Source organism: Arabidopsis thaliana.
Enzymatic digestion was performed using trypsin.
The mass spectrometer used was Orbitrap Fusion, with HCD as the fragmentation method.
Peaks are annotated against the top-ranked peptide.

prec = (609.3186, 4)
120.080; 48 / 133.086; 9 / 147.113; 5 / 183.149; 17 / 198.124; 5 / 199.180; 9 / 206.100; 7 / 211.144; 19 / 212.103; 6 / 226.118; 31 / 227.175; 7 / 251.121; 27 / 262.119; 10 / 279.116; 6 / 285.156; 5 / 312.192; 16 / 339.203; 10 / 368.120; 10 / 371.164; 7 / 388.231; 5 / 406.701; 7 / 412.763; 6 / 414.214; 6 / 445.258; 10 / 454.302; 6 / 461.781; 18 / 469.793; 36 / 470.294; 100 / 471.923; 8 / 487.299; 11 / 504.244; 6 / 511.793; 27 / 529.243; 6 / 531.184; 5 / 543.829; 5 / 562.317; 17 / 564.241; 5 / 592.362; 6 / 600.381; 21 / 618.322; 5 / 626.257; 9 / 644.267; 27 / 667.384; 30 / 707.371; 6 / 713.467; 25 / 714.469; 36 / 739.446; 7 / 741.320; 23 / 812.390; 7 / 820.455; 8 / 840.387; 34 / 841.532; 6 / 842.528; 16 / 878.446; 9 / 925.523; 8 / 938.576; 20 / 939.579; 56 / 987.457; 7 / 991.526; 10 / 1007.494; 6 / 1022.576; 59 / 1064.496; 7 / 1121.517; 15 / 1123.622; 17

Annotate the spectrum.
{"y(8)": 1022.576, "immonium F": 120.080, "b(7)": 840.387, "y(11)^2": 667.384, "b(5)": 644.267, "y(8)^2": 511.793, "b(6)": 741.320, "y(9)": 1123.622, "y(9)^2": 562.317, "internal PLT": 312.192, "y(11)^3": 445.258, "internal HDD": 368.120, "b(5)-18": 626.257, "y(7)": 925.523, "b(6)^2": 371.164, "y(6)": 739.446, "b(8)": 987.457, "a(7)": 812.390, "b(4)": 529.243, "y(4)": 454.302, "b(3)": 414.214, "internal YHDD": 531.184, "y(1)": 147.113}

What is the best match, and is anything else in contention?
LYHDDPVFNPLTPWERPPIK
How sure: 0.99
Next best: nothing close

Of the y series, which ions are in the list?
y1, y4, y6, y7, y8, y9 and y11.

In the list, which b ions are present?
b3, b4, b5, b6, b7 and b8.